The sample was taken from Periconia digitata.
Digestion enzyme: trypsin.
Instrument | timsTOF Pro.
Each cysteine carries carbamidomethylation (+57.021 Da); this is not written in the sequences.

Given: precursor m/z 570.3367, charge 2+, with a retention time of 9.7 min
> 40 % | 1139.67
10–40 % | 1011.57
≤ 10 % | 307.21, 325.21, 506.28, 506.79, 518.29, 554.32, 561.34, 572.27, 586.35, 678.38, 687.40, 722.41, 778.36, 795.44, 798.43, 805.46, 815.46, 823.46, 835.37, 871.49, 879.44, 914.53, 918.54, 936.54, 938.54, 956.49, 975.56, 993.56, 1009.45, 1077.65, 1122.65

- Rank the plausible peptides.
  KPVQTPATLGK (99%)

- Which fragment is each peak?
  b3-H2O at 307.21, b5 at 554.32, p-H2O^2 at 561.34, y6 at 586.35, y7 at 687.40, b7 at 722.41, y8-NH3 at 798.43, b8-H2O at 805.46, y8 at 815.46, b8 at 823.46, y9 at 914.53, b9-H2O at 918.54, b9 at 936.54, b10-H2O at 975.56, b10 at 993.56, y10 at 1011.57, p at 1139.67

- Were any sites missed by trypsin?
  No.

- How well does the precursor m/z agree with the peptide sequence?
  The error is -10.7 ppm relative to the theoretical m/z of 570.3428.

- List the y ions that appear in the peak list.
  y6, y7, y8, y9 and y10.